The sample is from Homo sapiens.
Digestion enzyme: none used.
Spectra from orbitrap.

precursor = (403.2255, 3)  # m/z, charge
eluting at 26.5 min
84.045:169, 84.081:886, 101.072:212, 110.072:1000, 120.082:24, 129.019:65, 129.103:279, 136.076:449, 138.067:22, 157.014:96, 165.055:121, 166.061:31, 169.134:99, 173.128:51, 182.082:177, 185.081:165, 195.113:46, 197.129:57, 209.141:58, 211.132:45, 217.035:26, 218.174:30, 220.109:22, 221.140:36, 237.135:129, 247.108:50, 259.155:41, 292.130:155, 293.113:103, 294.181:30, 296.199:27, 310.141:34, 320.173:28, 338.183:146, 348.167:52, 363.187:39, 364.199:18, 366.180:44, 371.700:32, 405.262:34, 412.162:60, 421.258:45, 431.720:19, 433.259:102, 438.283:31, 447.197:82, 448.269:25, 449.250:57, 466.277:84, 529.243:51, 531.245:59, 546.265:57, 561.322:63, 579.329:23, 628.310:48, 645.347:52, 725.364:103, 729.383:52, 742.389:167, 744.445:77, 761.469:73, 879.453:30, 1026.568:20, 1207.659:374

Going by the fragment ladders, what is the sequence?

Given a precursor m/z of 403.2255 and a charge of 3+, the neutral mass equals 1206.655 Da.

Start at 19.018 (water plus a proton) and follow the y series from the C-terminus:
y1 182.082: +163.064 = Y
y2 310.141: +128.059 = Q
y3 447.197: +137.056 = H
y4 546.265: +99.068 = V
y5 645.347: +99.082 = V
y6 742.389: +97.042 = P
y7 879.453: +137.064 = H
Last y ion to whole peptide (MH+): 328.21 = a stretch that the mass alone does not identify

Reading from the N-terminal end, the b series starts at a proton (1.007):
b? 466.277: +465.270 = a stretch that the mass alone does not identify
b? 761.469: +295.192 = a stretch that the mass alone does not identify
Taking water and the last b ion from MH+ leaves 428.18 = a stretch that the mass alone does not identify

Sequence with mass gaps: <gap 328.21>HPVVHQY.

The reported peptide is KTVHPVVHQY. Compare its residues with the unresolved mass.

Gap 328.21 -> KTV (328.211)
The whole peptide comes to 1206.651 Da, against 1206.655 measured.

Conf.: firm
Interpreted peaks:
m/z 84.05: Imm-Q-NH3
m/z 84.08: Imm-K-NH3
m/z 101.07: Imm-Q
m/z 110.07: Imm-H
m/z 136.08: Imm-Y
m/z 169.13: int. PV-CO
m/z 182.08: y1
m/z 197.13: int. PV
m/z 209.14: int. VH-CO
m/z 237.14: int. VH
m/z 292.13: y2-H2O
m/z 293.11: y2-NH3
m/z 296.20: int. PVV
m/z 310.14: y2
m/z 320.17: int. TVH-H2O
m/z 338.18: int. TVH
m/z 363.19: y6-NH3++
m/z 371.70: y6++
m/z 431.72: y7-NH3++
m/z 433.26: int. VHPV
m/z 438.28: a4
m/z 447.20: y3
m/z 448.27: b4-H2O
m/z 449.25: b4-NH3
m/z 466.28: b4
m/z 529.24: y4-NH3
m/z 546.27: y4
m/z 628.31: y5-NH3
m/z 645.35: y5
m/z 725.36: y6-NH3
m/z 742.39: y6
m/z 744.45: b7-NH3
m/z 761.47: b7
m/z 879.45: y7
m/z 1207.66: precursor